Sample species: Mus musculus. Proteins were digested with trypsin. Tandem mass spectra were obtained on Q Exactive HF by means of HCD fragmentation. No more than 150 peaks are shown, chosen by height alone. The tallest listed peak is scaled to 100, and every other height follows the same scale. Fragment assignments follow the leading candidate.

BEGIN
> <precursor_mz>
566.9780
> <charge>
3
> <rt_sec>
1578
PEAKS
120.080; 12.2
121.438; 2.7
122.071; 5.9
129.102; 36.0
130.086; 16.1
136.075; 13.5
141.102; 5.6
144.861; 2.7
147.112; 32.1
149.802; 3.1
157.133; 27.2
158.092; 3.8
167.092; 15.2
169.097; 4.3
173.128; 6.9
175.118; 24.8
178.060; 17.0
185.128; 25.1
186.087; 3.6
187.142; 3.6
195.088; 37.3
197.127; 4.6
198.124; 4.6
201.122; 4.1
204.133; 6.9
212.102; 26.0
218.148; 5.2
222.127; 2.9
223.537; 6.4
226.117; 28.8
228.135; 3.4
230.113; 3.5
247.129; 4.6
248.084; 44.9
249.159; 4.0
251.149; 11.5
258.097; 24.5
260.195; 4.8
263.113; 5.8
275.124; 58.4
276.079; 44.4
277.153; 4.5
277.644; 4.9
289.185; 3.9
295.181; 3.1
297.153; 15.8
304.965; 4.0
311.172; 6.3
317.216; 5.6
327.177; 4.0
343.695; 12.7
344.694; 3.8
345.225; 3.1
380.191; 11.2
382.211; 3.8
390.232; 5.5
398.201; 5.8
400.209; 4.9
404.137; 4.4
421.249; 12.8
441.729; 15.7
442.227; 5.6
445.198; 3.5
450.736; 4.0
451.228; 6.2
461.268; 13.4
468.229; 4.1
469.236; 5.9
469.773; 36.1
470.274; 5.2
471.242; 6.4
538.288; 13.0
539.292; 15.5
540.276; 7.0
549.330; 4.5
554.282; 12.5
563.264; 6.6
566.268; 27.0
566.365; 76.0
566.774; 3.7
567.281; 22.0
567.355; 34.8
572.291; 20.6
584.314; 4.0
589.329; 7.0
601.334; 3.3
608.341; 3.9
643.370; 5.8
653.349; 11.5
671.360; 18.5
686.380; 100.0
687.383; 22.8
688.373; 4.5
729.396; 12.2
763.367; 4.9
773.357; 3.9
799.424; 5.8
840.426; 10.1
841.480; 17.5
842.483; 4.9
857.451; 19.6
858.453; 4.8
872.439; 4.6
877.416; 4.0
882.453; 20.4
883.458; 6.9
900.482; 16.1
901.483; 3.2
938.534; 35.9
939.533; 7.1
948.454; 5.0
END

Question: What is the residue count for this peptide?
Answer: Number of residues: 16.

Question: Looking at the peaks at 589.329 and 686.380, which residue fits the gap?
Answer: The observed gap, 97.051, agrees with the residue mass of proline (P), 97.053.

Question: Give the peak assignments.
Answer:
686.380 y7
275.124 b2
129.102 y1-H2O
147.112 y1
687.383 y7 M+1
572.291 b5
882.453 b8-H2O
671.360 b6
130.086 y1-NH3
297.153 internal PQA
441.729 b8-H2O(2+)
461.268 y5
343.695 y7(2+)
554.282 b5-H2O
653.349 b6-H2O
540.276 internal PQATAA
589.329 y6
883.458 b8-H2O M+1
471.242 b4
469.236 internal PQATA
799.424 b7
398.201 internal PQAT
442.227 b8-H2O(2+) M+1
390.232 y4
218.148 y2
400.209 b7(2+)
277.644 b5-H2O(2+)
247.129 a2
201.122 y2-NH3
327.177 b6-H2O(2+)
450.736 b8(2+)
289.185 y3

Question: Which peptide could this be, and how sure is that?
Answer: HHPVTVQTIPQATAAK
Estimated confidence: 99%

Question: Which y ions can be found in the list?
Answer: y1, y2, y3, y4, y5, y6 and y7.

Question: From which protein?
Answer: Centrosomal protein POC5 (Poc5, Q9DBS8), residues 507 to 522.